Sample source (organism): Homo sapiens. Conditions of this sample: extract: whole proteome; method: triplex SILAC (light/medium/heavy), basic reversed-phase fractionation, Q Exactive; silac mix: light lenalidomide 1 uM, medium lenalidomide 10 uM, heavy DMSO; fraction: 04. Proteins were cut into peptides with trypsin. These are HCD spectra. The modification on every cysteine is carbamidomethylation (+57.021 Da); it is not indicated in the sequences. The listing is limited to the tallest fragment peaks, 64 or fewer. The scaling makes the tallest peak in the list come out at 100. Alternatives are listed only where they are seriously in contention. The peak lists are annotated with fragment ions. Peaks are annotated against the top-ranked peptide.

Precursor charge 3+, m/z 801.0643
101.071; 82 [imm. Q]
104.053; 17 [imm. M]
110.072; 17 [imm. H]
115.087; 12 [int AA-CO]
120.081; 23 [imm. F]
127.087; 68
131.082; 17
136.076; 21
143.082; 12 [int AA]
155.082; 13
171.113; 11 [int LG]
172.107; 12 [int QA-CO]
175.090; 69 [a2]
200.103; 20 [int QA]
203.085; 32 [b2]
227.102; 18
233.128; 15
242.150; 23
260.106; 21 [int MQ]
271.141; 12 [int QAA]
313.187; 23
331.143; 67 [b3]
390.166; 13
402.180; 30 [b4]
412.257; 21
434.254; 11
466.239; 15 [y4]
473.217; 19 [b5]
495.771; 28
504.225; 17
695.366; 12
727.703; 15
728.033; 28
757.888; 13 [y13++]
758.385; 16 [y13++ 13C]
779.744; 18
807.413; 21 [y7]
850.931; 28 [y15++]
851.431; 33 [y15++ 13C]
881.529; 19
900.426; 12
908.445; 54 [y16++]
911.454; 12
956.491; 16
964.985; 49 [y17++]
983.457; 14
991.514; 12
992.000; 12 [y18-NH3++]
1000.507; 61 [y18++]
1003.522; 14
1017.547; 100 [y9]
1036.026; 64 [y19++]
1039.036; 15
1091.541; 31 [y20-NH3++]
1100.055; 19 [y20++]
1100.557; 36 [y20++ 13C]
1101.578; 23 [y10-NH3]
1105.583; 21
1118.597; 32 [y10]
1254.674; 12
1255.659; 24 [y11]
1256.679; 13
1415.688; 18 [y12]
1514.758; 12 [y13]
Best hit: AMQAALDSVVCHTPLNNLGFSR
Probability correct: 0.99
Chemical formula: C102H165N31O32S2
Monoisotopic mass: 2400.1678 Da
Mass error: +1.3 ppm
Intensity explained: 68%
Bond coverage: 13 of 21
Protein: Trafficking protein particle complex subunit 14 (TRAPPC14, Q8WVR3)
Taxon: Homo sapiens
Observed mass: 2400.171 Da
Residues the ladder does not order: A1-M2, S8-V9, P14-L15, N16-L18, G19-R22